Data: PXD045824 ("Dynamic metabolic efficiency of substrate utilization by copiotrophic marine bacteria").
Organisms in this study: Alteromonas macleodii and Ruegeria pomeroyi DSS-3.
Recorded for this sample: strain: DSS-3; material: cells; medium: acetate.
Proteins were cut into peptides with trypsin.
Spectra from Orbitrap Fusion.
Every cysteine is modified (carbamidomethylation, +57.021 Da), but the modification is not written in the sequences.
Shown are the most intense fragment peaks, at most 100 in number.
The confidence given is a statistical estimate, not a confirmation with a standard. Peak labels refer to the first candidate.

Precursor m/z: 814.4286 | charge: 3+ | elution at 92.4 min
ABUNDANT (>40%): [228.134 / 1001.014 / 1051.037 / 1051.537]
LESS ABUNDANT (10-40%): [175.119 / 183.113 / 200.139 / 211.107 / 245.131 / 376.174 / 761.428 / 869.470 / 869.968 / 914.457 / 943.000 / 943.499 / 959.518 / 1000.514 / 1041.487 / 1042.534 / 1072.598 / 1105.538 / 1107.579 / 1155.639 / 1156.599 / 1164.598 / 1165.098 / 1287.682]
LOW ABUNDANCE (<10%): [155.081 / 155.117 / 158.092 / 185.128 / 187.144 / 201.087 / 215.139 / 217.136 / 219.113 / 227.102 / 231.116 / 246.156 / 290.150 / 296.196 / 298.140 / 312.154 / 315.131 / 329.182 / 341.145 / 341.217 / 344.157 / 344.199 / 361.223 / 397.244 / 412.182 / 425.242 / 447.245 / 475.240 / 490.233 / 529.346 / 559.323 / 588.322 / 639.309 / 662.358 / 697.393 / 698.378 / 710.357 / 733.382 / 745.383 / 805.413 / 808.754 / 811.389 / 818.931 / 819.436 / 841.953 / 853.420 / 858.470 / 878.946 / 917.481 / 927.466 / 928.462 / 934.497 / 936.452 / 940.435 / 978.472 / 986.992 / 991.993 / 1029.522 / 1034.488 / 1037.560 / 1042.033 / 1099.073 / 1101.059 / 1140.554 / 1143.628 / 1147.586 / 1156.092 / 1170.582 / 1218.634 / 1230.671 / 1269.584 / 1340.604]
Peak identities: 187.144 int IT-CO, 200.139 a2, 211.107 b2-NH3, 215.139 int IT, 227.102 int PE, 228.134 b2, 329.182 int NIT, 341.217 b3, 425.242 b4-NH3, 697.393 y12^2+, 761.428 y13^2+, 805.413 b7, 808.754 precursor-NH3^3+, 818.931 y14^2+, 819.436 y14^2+ 13C, 869.470 y15^2+, 869.968 y15^2+ 13C, 934.497 y16-NH3^2+, 943.000 y16^2+, 943.499 y16^2+ 13C, 991.993 y17-NH3^2+, 1000.514 y17^2+, 1001.014 y17^2+ 13C, 1037.560 y9, 1042.033 y18-H2O^2+, 1042.534 y18-NH3^2+, 1051.037 y18^2+, 1051.537 y18^2+ 13C, 1099.073 y19-NH3^2+, 1107.579 y19^2+, 1156.092 y20-NH3^2+, 1156.599 y20-NH3^2+ 13C, 1164.598 y20^2+, 1165.098 y20^2+ 13C
First choice: INITDFTDQSLRPVPRPENTK
Assignment confidence: 99%
Monoisotopic mass: 2440.2710 Da
Mass error: -2.9 ppm
Matched intensity: 63%
Backbone bonds with an ion: 10 of 20
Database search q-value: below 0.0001
Order taken from the database: S10-R12, P13-K21
Probably co-isolated: GGPEAIGMFEQPAAVR, charge 2, m/z 815.40; its peaks: 175.119 y1, 341.145 b4, 412.182 b5, 917.481 y8, 1218.634 y11